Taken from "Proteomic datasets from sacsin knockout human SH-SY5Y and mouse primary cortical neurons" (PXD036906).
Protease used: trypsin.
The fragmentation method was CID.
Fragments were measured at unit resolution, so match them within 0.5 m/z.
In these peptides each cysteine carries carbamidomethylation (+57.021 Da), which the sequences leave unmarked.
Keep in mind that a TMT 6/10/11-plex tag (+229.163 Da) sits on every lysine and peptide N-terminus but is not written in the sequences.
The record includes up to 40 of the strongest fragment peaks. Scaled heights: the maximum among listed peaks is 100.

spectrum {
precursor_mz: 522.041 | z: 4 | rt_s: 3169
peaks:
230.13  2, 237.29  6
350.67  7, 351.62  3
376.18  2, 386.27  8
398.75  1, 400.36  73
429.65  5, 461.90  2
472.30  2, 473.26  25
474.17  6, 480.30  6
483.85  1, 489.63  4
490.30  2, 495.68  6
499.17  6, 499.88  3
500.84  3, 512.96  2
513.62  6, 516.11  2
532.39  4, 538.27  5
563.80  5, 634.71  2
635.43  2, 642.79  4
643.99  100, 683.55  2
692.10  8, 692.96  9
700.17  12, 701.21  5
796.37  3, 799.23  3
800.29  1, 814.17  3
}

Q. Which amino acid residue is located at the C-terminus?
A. K, that is, lysine.

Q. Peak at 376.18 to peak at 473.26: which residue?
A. The spacing of 97.08 matches proline (P), whose residue mass is 97.05.

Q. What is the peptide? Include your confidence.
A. ELNNVCEPVVTQPK [0.99]

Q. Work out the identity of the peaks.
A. y9 2+ at 643.99, b5 2+ at 400.36, y2 at 473.26, b4 at 700.17, y2 isotope at 474.17, y7 2+ at 499.17, y8 2+ at 563.80, b4 isotope at 701.21, b9 2+ at 642.79, b5 at 799.23, y1 at 376.18, b2 at 472.30, b5 isotope at 800.29

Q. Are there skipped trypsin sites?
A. None were missed.

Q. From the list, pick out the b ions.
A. b2, b4, b5 and b9.

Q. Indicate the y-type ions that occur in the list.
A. y1, y2, y7, y8 and y9.

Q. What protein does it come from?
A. Heat shock protein 105 kDa (Hsph1, Q61699), residues 792 to 805.